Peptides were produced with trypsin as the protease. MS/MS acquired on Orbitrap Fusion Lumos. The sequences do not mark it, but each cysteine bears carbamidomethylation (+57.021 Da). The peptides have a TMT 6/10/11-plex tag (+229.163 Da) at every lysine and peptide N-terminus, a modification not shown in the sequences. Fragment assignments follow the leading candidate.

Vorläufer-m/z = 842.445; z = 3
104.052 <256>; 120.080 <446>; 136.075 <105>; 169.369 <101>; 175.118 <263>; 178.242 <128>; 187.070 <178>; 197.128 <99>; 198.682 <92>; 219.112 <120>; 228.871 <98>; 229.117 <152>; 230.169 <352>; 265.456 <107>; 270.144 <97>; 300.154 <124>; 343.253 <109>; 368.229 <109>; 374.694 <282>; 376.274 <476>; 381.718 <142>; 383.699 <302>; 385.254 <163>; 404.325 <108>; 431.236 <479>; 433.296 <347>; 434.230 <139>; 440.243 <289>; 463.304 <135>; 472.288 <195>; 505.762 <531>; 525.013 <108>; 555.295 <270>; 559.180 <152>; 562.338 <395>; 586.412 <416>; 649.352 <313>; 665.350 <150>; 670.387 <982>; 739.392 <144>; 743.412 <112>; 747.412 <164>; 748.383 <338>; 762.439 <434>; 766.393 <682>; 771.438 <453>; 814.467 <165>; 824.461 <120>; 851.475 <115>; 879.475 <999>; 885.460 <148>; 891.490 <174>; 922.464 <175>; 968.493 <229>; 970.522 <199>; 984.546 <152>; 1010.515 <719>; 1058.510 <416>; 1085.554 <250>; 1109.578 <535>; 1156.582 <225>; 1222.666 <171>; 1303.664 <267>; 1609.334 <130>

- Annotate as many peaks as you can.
  y1	175.118
y3	385.254
y4	472.288
y6	670.387
y7	771.438
y9	970.522
y10	1085.554
y11	1156.582
y12	1303.664
b5	665.350
b6	766.393
b7	879.475
b8	1010.515
b9	1109.578
b10	1222.666
y3-NH3	368.229
y8-H2O	824.461
b6-H2O	748.383
a7	851.475
int AD	187.070
int FA	219.112
int ATP	270.144
int TPT	300.154
Imm-M	104.052
Imm-F	120.080
Imm-Y	136.075
whole tag	230.169

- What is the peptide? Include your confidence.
  GAGSYTIMVLFADQATPTSPIR 0.99

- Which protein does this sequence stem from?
  Calponin-homology (CH) domain-containing protein (FLNA, A0ABI7VSR4), residues 842 to 863.

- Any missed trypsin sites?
  Missed sites: 0.

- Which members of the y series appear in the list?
  y1, y3, y4, y6, y7, y9, y10, y11 and y12.